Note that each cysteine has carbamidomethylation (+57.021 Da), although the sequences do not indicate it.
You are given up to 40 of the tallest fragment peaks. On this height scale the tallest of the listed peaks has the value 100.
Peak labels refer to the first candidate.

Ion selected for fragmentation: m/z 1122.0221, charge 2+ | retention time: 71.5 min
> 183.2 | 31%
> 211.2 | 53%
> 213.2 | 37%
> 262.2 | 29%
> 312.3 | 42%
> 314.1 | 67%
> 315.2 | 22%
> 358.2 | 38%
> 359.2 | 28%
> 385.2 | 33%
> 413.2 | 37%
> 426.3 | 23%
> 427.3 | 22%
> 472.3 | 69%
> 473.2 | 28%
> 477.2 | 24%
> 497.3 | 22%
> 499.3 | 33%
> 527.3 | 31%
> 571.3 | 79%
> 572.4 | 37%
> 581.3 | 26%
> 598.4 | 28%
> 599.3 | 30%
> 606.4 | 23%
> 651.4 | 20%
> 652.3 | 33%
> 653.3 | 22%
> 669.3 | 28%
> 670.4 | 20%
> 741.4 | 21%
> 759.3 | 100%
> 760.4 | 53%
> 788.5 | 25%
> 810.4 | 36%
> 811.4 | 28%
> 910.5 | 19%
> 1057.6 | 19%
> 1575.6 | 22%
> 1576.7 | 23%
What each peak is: 262.2 -> y2 +SR, 477.2 -> y4 +TN, 606.4 -> y5 +E, 810.4 -> y7 +GF, 314.1 -> b3 +TPD, 413.2 -> b4 +V, 527.3 -> b5 +N, 598.4 -> b6 +A, 669.3 -> b7 +A, 581.3 -> b6-NH3, 651.4 -> b7-H2O, 652.3 -> b7-NH3, 385.2 -> a4, 499.3 -> a5
Suggested sequence: TPDVNAAPGYSNFVGFETNSR
Confidence: 90%
Modifications: none
Chemical formula: C98H143N27O34
Error: +0.3 ppm
Explained intensity: 33%
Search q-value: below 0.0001

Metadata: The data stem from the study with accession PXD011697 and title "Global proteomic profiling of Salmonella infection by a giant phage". organism=Salmonella phage SPN3US. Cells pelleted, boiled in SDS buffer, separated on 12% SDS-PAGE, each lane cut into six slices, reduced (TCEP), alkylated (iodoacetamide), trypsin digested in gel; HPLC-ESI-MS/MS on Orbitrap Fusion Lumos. Conditions of this sample: material: cells; medium: M9CA medium with glucose. The enzyme used for digestion was trypsin. MS instrument: Orbitrap Fusion Lumos. Fragments were measured at unit resolution, so match them within 0.5 m/z.